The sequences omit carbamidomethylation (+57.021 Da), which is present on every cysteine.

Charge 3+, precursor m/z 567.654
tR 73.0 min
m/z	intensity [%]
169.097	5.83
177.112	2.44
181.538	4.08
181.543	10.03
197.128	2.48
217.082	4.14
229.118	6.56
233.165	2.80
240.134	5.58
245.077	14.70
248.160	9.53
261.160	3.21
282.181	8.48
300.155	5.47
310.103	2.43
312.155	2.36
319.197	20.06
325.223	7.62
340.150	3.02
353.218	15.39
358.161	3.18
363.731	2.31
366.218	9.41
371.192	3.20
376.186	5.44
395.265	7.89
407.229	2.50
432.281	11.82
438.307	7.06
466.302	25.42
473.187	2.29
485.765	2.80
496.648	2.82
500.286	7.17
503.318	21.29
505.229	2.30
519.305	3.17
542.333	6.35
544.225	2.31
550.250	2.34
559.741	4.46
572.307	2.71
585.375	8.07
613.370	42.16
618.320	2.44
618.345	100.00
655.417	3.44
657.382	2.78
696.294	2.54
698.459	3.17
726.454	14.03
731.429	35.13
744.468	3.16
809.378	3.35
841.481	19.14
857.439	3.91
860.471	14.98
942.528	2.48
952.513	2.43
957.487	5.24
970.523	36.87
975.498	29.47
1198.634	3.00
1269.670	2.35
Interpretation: APAIIFIDEIDAIATK (98%)
Mods: none
Monoisotopic mass: 1699.9396 Da
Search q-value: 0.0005
Organism: Homo sapiens
Specificity: one end was not made by the enzyme
Order taken from the database: A1-P2, T15-K16
Interpreted peaks: y2 +TK = 248.16, y3 +A = 319.20, y4 +I = 432.28, y5 +A = 503.32, y6 +D = 618.35, y7 +I = 731.43, y7(2+) = 366.22, y8 +E = 860.47, y9 +D = 975.50, b2 +AP = 169.10, b3 +A = 240.13, b4 +I = 353.22, b5 +I = 466.30, b6 +F = 613.37, b7 +I = 726.45, b8 +D = 841.48, b9 +E = 970.52, b11 +ID = 1198.63, b12 +A = 1269.67, y9-18 = 957.49, b9-18 = 952.51, a4 = 325.22, a5 = 438.31, a6 = 585.38, a7 = 698.46, a9 = 942.53, internal-DE-28 = 217.08, internal-ID = 229.12, internal-IF-28 = 233.17, internal-DE = 245.08, internal-IF = 261.16, internal-PAI = 282.18, internal-IDA = 300.16, internal-IDE-18 = 340.15, internal-IDE = 358.16, internal-DAIA = 371.19, internal-FID = 376.19, internal-PAII = 395.27, internal-DEID = 473.19, internal-FIDE = 505.23, internal-PAIIF = 542.33, internal-PAIIFI = 655.42

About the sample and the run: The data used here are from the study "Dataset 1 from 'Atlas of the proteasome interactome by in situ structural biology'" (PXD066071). Sample organism: Homo sapiens. Sample details: treatment: in situ SDA crosslinking with UV; fraction: SEC fraction 7. The proteins had been digested by trypsin. The experiment used Orbitrap Eclipse as its mass spectrometer.